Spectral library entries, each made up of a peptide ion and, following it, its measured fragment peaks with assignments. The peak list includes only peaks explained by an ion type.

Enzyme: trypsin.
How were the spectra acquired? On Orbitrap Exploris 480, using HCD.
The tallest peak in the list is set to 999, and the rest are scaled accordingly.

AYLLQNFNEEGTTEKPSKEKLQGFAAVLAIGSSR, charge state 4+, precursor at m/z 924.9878
- {120.082, 57} imm(F)
- {136.077, 223} imm(Y)
- {199.182, 108} internal LL-28
- {207.114, 569} a2
- {227.177, 73} internal LL
- {234.126, 43} internal NF-28
- {235.109, 999} b2
- {242.152, 133} internal LQ
- {243.111, 67} internal QN
- {262.121, 61} internal NF
- {277.157, 46} internal YL
- {348.194, 600} b3
- {389.183, 47} y4-17
- {406.207, 180} y4
- {461.280, 59} b4
- {519.291, 127} y5
- {590.330, 239} y6
- {703.415, 280} y7
- {802.482, 162} y8
- {825.801, 40} y24^3+
- {873.520, 186} y9
- {944.565, 187} y10
- {949.839, 81} y27^3+
- {950.171, 171} y27^3+ isotope
- {980.063, 212} y19^2+
- {998.865, 110} y28^3+
- {999.196, 237} y28^3+ isotope
- {1036.880, 203} y29^3+
- {1044.112, 91} y20^2+
- {1079.563, 118} y30^3+
- {1079.899, 282} y30^3+ isotope
- {1091.630, 98} y11
- {1108.630, 46} y21^2+
- {1109.124, 73} y21^2+ isotope
- {1117.261, 111} y31^3+
- {1117.592, 295} y31^3+ isotope
- {1148.650, 273} y12
- {1154.580, 44} b20^2+
- {1159.152, 50} y22^2+
- {1238.196, 103} y24^2+
- {1259.669, 44} y13-17
- {1276.713, 185} y13
- {1302.711, 126} y25^2+
- {1367.234, 50} y26^2+
- {1367.741, 95} y26^2+ isotope
- {1389.798, 111} y14
- {1424.253, 66} y27^2+
Match probability: 99%